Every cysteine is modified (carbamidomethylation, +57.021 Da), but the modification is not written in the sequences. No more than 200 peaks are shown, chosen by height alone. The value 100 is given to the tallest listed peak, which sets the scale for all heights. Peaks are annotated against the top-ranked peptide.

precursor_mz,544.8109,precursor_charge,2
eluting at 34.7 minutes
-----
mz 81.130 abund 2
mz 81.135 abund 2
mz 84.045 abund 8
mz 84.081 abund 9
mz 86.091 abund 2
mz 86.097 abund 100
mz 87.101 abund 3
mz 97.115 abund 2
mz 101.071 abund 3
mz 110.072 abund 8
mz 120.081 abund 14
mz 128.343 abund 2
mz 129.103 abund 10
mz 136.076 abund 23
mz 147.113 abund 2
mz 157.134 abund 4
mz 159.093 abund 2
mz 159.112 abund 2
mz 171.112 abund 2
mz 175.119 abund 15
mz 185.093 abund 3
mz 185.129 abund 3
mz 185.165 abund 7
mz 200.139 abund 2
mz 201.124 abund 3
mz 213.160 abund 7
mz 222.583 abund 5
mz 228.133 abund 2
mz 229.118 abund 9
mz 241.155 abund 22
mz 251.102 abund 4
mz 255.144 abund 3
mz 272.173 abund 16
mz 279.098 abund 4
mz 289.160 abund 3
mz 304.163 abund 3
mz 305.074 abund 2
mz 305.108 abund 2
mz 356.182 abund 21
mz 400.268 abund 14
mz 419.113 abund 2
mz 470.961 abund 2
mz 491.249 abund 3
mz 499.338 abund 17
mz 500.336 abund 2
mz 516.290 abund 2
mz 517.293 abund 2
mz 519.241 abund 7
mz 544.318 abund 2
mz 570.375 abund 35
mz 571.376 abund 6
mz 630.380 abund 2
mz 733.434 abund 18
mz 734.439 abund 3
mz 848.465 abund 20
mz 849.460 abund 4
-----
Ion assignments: imm. K-NH3 (84.081); imm. L/I (86.097); imm. L/I 13C (87.101); imm. Y (136.076); internal AV (171.112); y1 (175.119); internal ID-CO (201.124); a2 (213.160); internal ID (229.118); b2 (241.155); internal DY-CO (251.102); y2-NH3 (255.144); y2 (272.173); internal DY (279.098); b3 (356.182); y3 (400.268); y4 (499.338); y5 (570.375); y5 13C (571.376); y6 (733.434); y6 13C (734.439); y7 (848.465)
Peptide: (fo)-VIDYAVKPR (good)
Elemental formula: C50H81N13O14 | Monoisotopic mass: 1087.6026 Da | Precursor mass error: +4.3 ppm | Share of listed intensity explained: 74% | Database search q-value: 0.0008 | Source protein: Probable electron transfer flavoprotein subunit beta (SMACR_04787, A0A8S9A5B2) | Location: 78-86 | Taxon: Sordaria macrospora | Observed mass: 1087.607 Da

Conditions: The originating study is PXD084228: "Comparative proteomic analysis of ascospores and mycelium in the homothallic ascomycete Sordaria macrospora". The sample material stems from Sordaria macrospora. The study compares the proteomes of wild-type Sordaria macrospora sexual spores (ascospores) and vegetative mycelium to understand spore stress resistance. Three biological replicates per stage were analysed by label-free quantitative LC-MS after gel fractionation of each sample. Conditions of this sample: genotype: wild type; medium: SWG medium. The digest was prepared with trypsin. Mass spectrometer: Q Exactive HF. Fragmentation method: HCD.